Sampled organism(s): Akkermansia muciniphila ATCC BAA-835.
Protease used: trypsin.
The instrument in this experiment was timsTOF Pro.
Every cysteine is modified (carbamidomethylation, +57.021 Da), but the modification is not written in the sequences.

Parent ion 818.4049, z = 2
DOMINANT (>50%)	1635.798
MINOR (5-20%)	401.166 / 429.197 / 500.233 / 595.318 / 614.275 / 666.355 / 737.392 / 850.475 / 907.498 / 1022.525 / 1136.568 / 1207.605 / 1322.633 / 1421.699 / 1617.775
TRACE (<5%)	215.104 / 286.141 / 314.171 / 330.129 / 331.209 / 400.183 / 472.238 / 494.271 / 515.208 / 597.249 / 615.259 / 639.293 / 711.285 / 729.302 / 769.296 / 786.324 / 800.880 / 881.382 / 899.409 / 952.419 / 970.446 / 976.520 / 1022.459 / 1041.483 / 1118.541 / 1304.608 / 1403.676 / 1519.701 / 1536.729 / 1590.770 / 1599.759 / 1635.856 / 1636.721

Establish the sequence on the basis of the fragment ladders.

The 2+ precursor ion, m/z 818.4049, has neutral mass 1634.795 Da.

For the y series, read from the C-terminus and start from water plus a proton (19.018):
y? 331.209: +312.191 = maybe R + R
y? 494.271: +163.062 = Y
y? 595.318: +101.047 = T
y? 666.355: +71.037 = A
y? 737.392: +71.037 = A
y? 850.475: +113.083 = L/I
y? 907.498: +57.023 = G
y? 1022.525: +115.027 = maybe D
y? 1136.568: +114.043 = N
y? 1207.605: +71.037 = A
y? 1322.633: +115.028 = D
y? 1421.699: +99.066 = V
y? 1536.729: +115.030 = D
Whole peptide (MH+) minus the last y ion: 99.07 = V

b series, reading in from the N-terminus, initial value a proton (1.007):
b2 215.104: +214.097 = maybe D + V; order not shown
b3 314.171: +99.067 = V
b4 429.197: +115.026 = D
b5 500.233: +71.036 = A
b6 614.275: +114.042 = N
b7 729.302: +115.027 = maybe D
b8 786.324: +57.022 = G
b9 899.409: +113.085 = L/I
b10 970.446: +71.037 = A
b11 1041.483: +71.037 = A

Putting the steps together: VDVDAN[115.027]GLAATY[312.191]. This is not a full sequence. L = Leu or Ile.

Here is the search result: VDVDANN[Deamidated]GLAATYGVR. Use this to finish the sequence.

N[Deamidated] accounts for the 115.027 gap (calc. 115.027).
GVR accounts for the 312.191 gap (calc. 312.191).
Calculated mass 1634.790 Da; observed 1634.795 Da.

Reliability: 0.99
Labelled peaks:
1635.80 → precursor
1022.53 → y10
1136.57 → y11
737.39 → y7
666.36 → y6
595.32 → y5
1421.70 → y14
500.23 → b5
401.17 → internal DVDA
907.50 → y9
429.20 → b4
1207.61 → y12
1322.63 → y13
614.28 → b6
850.48 → y8
331.21 → y3
494.27 → y4
899.41 → b9
1403.68 → y14-H2O
970.45 → b10
786.32 → b8
314.17 → b3
472.24 → a5
1041.48 → b11
330.13 → internal DVD
729.30 → b7
1536.73 → y15
215.10 → b2
597.25 → b6-NH3
1519.70 → y15-NH3
769.30 → b8-NH3
400.18 → internal VDAN
286.14 → internal VDA